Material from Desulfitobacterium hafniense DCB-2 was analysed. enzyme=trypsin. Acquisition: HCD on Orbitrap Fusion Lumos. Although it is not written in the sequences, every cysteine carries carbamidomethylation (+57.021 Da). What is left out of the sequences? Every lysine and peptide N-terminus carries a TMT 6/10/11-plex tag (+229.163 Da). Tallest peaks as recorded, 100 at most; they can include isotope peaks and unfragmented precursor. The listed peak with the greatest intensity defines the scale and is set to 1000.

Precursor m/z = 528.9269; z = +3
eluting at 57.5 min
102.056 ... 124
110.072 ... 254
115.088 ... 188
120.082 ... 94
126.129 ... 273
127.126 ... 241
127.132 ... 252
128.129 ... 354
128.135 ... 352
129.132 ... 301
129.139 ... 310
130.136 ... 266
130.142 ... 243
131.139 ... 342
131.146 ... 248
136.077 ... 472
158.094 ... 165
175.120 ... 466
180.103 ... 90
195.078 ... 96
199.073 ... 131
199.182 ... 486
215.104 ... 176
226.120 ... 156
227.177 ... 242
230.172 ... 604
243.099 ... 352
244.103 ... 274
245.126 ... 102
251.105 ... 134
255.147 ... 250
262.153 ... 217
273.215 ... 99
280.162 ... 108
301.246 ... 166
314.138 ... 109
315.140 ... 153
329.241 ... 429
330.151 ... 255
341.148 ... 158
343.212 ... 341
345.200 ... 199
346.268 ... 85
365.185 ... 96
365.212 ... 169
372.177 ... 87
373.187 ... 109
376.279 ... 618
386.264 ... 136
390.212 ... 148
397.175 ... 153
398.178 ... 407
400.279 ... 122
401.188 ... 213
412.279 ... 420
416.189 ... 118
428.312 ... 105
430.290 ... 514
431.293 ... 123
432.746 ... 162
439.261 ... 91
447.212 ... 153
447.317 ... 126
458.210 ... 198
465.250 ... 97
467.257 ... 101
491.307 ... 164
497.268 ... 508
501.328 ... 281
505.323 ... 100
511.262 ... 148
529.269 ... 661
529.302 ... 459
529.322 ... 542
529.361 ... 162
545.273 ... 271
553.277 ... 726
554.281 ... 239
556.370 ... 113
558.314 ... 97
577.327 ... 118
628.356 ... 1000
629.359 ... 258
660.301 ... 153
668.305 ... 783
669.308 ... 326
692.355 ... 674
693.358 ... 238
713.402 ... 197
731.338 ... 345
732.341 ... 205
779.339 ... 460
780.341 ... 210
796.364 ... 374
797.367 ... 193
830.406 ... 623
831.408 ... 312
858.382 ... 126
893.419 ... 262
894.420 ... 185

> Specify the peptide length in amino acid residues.
Number of residues: 11.

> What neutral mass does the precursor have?
1583.759 Da, obtained as 3 × (m/z − 1.00728).

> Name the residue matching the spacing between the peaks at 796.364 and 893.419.
The gap is 97.055, which matches proline (P), residue mass 97.053.

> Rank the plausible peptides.
1. VTM[Oxidation]DPQDYQSR (confidence 0.99)

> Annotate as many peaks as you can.
175.12 = y1, 262.15 = y2, 390.21 = y3, 553.28 = y4, 668.31 = y5, 796.36 = y6, 893.42 = y7, 447.21 = y7++, 329.24 = b1, 430.29 = b2, 577.33 = b3, 692.36 = b4, 158.09 = y1-NH3, 245.13 = y2-NH3, 373.19 = y3-NH3, 779.34 = y6-NH3, 412.28 = b2-H2O, 628.36 = b4-CH4SO, 301.25 = a1, 341.15 = internal DPQ, 136.08 = immonium Y, 230.17 = intact tag, 126.13 = reporter, 127.13 = reporter, 127.13 = reporter, 128.13 = reporter, 128.14 = reporter, 129.13 = reporter, 129.14 = reporter, 130.14 = reporter, 130.14 = reporter, 131.14 = reporter, 131.15 = reporter, 431.29 = b2 iso1, 554.28 = y4 iso1, 629.36 = b4-CH4SO iso1, 669.31 = y5 iso1, 693.36 = b4 iso1, 780.34 = y6-NH3 iso1, 797.37 = y6 iso1, 894.42 = y7 iso1

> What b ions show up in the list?
b1, b2, b3 and b4.

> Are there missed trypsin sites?
There are none.

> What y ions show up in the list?
y1, y2, y3, y4, y5, y6 and y7.

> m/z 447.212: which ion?
m/z 447.212 is y7++: the last 7 residues (PQDYQSR), charge 2+.